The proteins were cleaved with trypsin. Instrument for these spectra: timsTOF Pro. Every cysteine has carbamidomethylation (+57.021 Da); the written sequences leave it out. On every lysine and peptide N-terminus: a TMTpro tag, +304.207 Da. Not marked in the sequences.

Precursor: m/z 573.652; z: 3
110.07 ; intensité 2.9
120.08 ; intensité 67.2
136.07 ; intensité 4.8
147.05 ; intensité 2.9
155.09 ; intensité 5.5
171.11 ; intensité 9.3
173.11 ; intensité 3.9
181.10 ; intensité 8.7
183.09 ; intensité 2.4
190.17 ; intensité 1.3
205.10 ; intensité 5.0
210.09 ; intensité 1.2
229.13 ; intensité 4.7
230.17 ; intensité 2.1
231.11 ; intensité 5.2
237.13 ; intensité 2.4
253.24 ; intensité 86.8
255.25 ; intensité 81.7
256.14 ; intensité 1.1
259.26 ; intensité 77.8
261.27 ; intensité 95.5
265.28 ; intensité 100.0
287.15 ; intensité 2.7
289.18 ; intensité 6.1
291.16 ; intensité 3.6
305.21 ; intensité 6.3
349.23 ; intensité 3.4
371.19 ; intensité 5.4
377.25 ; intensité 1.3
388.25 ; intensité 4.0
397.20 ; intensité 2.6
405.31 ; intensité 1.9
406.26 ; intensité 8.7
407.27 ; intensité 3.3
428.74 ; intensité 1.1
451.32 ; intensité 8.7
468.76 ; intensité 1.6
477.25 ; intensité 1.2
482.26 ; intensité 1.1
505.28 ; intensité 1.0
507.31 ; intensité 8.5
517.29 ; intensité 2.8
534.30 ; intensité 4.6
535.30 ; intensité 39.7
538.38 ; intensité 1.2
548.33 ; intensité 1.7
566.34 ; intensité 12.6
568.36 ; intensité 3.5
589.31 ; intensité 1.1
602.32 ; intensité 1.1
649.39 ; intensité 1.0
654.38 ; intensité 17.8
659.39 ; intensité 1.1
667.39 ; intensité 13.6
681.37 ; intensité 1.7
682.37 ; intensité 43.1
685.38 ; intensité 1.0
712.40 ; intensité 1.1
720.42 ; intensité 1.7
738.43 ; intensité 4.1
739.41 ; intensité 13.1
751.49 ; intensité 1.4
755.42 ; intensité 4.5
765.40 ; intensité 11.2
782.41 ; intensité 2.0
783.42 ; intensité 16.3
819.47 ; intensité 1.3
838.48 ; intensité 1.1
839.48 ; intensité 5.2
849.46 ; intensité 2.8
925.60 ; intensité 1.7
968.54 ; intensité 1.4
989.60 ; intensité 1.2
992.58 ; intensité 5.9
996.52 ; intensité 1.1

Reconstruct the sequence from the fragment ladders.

The precursor ion (m/z 573.652, charge 3+) has a neutral mass of 1717.934 Da.

y series | from C-terminus | start H2O + H+ (19.018):
y1 451.32: +432.30 = K(+304.21)
y2 566.34: +115.02 = D
y3 667.39: +101.05 = T
y4 738.43: +71.04 = A
y5 839.48: +101.05 = T
Difference between MH+ and the last y ion: 879.46 = a stretch that the mass alone does not identify

Beginning at a proton (1.007), read the b ions from the N-terminus:
b1 406.26: +405.25 = T with the terminal +304.21
b2 535.30: +129.04 = E
b3 682.37: +147.07 = F
b4 783.42: +101.05 = T

Joining the ladders at b 783.42 and y 839.48: 97.05 = P

TEFTPTATDK is the matched peptide, and its calculated mass is 1717.938 Da.

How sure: 99%
Marked peaks: 120.08 is Imm-F, 305.21 is whole tag, 371.19 is internal TPTA, 406.26 is b1, 451.32 is y1, 507.31 is a2, 517.29 is b2-H2O, 535.30 is b2, 548.33 is y2-H2O, 566.34 is y2, 649.39 is y3-H2O, 654.38 is a3, 667.39 is y3, 682.37 is b3, 720.42 is y4-H2O, 738.43 is y4, 755.42 is a4, 765.40 is b4-H2O, 783.42 is b4, 839.48 is y5